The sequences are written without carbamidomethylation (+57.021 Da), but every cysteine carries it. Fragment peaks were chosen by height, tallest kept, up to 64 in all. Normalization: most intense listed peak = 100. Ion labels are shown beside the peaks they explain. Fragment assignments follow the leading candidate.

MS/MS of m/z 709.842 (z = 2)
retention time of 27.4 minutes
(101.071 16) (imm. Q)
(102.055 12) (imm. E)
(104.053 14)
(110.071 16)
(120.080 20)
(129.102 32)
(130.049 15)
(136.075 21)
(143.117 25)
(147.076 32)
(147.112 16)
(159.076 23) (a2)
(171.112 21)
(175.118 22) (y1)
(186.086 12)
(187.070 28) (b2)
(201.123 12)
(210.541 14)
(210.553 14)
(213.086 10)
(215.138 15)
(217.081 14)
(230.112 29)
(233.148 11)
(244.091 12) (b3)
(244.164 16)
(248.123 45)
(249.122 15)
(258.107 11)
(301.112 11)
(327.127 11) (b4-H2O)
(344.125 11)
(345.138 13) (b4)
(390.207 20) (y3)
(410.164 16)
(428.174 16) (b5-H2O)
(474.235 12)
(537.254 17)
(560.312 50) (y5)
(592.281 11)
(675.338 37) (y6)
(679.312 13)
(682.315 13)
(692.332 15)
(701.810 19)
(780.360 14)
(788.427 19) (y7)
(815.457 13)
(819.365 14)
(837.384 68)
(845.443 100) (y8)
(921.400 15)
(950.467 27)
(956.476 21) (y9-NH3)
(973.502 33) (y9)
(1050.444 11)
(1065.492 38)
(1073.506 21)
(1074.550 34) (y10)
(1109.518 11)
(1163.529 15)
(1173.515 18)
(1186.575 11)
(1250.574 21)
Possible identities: {"GEGTTQGLDGLSQR": "90%"}
Mods: none
Molecular formula: C56H95N19O24
Explained intensity: 35%
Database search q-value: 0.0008
Protein: Fructose-bisphosphate aldolase (LOC116288771, A0A6P8H7K2)
Measured neutral mass: 1417.669 Da
Peptide ends: one end was not made by the enzyme
Order taken from the database: G1-E2, G10-L11, S12-Q13

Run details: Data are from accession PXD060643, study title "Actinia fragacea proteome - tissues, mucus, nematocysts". The sample derives from Actinia fragacea. Conditions of this sample: extract: SDT buffer protein extract, trypsin digest. The protein sample was treated with trypsin for digestion. Instrument of acquisition: Q Exactive HF.